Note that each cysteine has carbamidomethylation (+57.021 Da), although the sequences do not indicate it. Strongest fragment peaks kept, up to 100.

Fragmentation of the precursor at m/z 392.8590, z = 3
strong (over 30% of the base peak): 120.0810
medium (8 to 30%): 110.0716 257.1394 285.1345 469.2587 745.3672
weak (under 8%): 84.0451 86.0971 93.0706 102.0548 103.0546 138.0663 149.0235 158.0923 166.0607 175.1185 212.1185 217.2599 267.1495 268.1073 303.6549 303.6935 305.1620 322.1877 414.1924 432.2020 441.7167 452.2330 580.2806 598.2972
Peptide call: FFHFEFFR
How sure: confident
Runners-up: -
Modified residues: none; Chemical formula: C62H73N13O11; Monoisotopic mass: 1175.5553 Da; Precursor mass error: -0.1 ppm; Intensity explained: 85%; From protein: ATP-grasp domain-containing protein (IGS65_001745, A0AAX1K3A0); Protein's organism: Streptococcus mutans; Residues whose order the peaks leave open: none
What each peak is: 175.1185 (y1), 322.1877 (y2), 469.2587 (y3), 598.2972 (y4), 745.3672 (y5), 441.7167 (y6^2), 432.2020 (b3), 158.0923 (y1-NH3), 305.1620 (y2-NH3), 452.2330 (y3-NH3), 580.2806 (y4-H2O), 414.1924 (b3-H2O), 267.1495 (a2), 257.1394 (internal-FH-CO), 285.1345 (internal-FH), 84.0451 (Imm-E-H2O), 102.0548 (Imm-E), 110.0716 (Imm-H), 120.0810 (Imm-F)

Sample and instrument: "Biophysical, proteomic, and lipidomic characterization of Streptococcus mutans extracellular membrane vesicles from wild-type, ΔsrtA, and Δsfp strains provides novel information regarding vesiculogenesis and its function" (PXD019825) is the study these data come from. The sample under study is from Streptococcus mutans serotype C. The sample: material: cytoplasmic membrane; medium: Terleckyj defined medium; genotype: wild type. The proteins were cleaved with trypsin. MS used: Q Exactive HF.